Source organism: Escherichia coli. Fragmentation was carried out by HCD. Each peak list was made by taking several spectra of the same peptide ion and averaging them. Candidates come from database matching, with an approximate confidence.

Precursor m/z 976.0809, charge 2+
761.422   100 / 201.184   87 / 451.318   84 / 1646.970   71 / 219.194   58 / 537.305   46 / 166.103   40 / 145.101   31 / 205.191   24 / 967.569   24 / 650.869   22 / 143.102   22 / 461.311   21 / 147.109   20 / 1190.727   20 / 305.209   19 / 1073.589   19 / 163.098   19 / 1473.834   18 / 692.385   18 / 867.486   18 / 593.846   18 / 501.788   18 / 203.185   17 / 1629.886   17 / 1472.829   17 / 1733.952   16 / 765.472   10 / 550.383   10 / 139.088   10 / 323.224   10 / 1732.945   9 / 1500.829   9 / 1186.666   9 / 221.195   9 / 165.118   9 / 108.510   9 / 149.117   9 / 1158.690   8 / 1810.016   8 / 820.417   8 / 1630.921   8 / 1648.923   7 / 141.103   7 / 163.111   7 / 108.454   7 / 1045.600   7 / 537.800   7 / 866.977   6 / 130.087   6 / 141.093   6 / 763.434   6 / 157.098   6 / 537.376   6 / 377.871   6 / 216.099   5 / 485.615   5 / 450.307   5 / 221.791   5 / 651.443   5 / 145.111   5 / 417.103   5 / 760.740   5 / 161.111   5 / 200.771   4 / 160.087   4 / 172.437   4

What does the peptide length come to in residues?
14 residues long.

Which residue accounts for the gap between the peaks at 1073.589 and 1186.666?
Observed 113.077, residue mass 113.084, matched to leucine or isoleucine (L/I).

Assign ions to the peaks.
451.318,y1
550.383,y2
651.443,y3
765.472,y4
1190.727,y9
461.311,b1
761.422,b5
501.788,b8^2
1073.589,b9
537.305,b9^2
1186.666,b10
593.846,b10^2
650.869,b11^2
1500.829,b13
1472.829,y13-H2O
1473.834,y13-NH3
692.385,b12-H2O^2
1045.600,a9
1158.690,a10
967.569,prec-NH3^2
216.099,int NT
305.209,whole tag
537.800,b9^2 13C

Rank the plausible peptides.
#1 (itraq8)-RGGADGIAAINTVK(itraq8): 0.99